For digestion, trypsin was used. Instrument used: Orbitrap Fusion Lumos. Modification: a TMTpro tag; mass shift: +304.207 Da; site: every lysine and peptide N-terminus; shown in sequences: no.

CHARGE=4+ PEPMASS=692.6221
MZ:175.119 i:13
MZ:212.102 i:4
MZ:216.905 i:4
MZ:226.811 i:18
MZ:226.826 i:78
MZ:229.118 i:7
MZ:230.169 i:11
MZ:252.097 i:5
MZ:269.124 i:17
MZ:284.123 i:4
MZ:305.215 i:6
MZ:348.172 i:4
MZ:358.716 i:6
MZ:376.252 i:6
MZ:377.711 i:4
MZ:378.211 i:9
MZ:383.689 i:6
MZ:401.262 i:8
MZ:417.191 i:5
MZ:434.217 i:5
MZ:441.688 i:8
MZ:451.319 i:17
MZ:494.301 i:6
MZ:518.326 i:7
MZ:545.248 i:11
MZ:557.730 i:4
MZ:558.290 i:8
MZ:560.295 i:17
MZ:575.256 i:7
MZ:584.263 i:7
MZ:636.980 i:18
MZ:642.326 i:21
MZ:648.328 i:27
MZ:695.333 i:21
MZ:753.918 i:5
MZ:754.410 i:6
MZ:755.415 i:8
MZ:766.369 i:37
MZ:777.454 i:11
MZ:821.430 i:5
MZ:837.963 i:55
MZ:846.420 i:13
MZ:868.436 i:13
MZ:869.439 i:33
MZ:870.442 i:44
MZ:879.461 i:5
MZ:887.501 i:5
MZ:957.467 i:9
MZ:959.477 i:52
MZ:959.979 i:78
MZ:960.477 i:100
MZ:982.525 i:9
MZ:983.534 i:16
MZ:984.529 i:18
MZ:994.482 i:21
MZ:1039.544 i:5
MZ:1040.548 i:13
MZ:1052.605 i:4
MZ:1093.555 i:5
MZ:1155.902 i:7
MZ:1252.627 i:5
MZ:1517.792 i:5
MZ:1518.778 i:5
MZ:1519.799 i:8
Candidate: DSMGAIDVPADKLWGAQTQR, strong
Mass error: -1.0 ppm | Matched intensity: 22% | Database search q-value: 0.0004
Interpreted peaks: y12^2+ = 837.963, b5 = 766.369, b7 = 994.482, b4 = 695.333, y6-18 = 642.326, y1 = 175.119, y7 = 846.420, y18^3+ = 754.410, whole tag = 305.215, b8 = 1093.555, y10^2+ = 753.918, b6 = 879.461, y13^2+ = 887.501, int PAD = 284.123